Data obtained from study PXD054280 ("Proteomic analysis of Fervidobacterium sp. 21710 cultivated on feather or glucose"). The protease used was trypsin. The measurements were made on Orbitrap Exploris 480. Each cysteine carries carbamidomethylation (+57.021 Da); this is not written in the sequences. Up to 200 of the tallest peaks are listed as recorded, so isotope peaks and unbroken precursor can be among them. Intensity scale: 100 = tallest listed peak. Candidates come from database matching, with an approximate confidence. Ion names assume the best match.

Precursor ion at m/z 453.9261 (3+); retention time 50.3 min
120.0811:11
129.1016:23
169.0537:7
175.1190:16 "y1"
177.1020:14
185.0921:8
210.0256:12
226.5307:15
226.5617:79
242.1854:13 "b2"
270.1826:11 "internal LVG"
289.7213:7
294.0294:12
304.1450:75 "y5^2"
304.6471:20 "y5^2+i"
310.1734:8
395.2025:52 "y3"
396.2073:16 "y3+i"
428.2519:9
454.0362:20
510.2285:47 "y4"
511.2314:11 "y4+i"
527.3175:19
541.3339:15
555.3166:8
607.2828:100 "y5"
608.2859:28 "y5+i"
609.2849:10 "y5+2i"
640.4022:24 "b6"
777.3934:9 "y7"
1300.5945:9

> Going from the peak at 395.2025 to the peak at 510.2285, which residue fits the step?
The match is aspartate (D): gap 115.0260, residue mass 115.0269.

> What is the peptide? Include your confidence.
  IKELVGIPDGYR 99%

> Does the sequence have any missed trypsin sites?
1 missed, following K2.

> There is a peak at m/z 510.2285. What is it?
The ion observed at m/z 510.2285 is y4. It represents the last 4 residues (DGYR), charge 1+.

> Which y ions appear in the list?
y1, y3, y4, y5 and y7.